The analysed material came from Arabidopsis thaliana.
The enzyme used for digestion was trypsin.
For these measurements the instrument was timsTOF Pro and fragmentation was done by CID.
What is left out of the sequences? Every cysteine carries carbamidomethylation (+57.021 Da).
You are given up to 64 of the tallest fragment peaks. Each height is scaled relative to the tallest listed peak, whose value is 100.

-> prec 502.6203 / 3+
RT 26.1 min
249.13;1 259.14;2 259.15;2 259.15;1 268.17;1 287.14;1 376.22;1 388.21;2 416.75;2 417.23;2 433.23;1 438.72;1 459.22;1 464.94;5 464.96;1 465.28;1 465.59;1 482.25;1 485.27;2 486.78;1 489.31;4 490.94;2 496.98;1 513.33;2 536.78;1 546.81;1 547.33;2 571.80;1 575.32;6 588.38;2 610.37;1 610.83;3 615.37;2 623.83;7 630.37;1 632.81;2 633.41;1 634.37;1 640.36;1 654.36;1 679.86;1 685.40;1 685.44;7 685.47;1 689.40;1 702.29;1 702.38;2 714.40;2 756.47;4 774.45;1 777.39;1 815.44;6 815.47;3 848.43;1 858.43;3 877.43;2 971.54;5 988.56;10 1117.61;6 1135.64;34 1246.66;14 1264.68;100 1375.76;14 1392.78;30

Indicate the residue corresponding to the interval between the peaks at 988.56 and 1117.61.
Difference 129.05, in line with glutamate (E) (residue mass 129.04).

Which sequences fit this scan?
LKEFGVTRGELTR
ID confidence: 99%

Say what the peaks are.
259.14: y2-NH3, 416.75: y7++, 575.32: b5, 623.83: y11-H2O++, 714.40: y6-NH3, 815.44: y7-NH3, 971.54: b9-NH3, 988.56: b9, 1117.61: b10, 1135.64: y10, 1246.66: y11-H2O, 1264.68: y11, 1375.76: y12-NH3, 1392.78: y12

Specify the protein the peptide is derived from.
Stromal processing peptidase, chloroplastic (SPP, Q9FIH8), residues 581 to 593 (not unique: other genes encoding it, 3).